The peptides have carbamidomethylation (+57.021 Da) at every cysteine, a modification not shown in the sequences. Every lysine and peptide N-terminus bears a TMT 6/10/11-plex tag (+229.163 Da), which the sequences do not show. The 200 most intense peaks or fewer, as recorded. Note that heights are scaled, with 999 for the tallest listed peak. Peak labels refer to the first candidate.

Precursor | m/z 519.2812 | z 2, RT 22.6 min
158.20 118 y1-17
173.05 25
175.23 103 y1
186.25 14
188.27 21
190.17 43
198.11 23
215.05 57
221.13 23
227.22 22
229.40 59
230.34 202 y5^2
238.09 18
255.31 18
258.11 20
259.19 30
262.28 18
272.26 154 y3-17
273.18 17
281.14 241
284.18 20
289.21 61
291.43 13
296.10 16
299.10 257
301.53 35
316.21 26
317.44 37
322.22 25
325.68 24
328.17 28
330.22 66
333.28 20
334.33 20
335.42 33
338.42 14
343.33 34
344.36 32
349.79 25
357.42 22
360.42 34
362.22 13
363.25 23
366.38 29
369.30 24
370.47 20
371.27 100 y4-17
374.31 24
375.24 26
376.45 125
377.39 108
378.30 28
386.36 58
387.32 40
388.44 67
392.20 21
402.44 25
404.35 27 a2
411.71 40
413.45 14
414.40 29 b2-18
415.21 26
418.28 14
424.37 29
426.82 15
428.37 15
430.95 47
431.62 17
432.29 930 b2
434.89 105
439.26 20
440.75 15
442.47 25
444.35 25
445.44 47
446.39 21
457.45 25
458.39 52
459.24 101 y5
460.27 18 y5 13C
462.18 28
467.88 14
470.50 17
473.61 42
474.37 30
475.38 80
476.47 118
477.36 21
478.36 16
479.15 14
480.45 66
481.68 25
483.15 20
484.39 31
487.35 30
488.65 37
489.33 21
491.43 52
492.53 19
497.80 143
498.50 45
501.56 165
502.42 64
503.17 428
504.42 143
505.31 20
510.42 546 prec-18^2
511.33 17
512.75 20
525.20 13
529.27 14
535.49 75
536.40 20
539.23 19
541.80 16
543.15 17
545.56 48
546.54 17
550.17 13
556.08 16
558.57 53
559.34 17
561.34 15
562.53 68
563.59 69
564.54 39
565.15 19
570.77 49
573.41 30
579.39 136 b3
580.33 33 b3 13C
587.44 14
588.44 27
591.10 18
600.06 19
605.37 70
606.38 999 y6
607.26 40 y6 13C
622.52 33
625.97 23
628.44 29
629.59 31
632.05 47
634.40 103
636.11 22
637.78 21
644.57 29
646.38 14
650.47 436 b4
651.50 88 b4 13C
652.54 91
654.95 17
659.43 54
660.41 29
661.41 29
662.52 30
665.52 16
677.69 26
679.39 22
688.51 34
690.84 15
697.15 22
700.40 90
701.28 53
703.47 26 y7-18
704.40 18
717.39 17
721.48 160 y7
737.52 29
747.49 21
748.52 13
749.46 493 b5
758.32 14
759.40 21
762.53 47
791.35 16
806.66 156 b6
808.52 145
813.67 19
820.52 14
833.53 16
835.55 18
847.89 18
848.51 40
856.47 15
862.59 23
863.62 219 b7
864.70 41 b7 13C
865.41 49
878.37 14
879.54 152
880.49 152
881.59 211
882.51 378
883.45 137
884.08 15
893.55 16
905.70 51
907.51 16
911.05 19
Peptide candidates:
#1 SDFAVGGR, confident, 99%
Mods: only the fixed ones
Backbone bonds with an ion: 7 of 7
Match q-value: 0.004
Organism: Mus musculus
Observed mass: 1036.548 Da

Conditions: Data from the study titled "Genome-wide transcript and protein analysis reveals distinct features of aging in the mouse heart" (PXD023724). Organism of origin: Mus musculus. Whole hearts lysed in SDS buffer, reduced/alkylated, methanol/chloroform precipitated, Lys-C/trypsin digested, TMT 10-plex labelled, basic reversed-phase fractionated into 24 fractions, LC-MS/MS on Orbitrap Fusion. Sample details: strain: Diversity Outbred; material: heart; mixed in run: 10 mice of ages 6, 12 and 18 months, both sexes. Protease used: trypsin. Tandem mass spectra were obtained on Orbitrap Fusion by means of CID fragmentation. Fragment masses are of low resolution, good to about 0.5 m/z.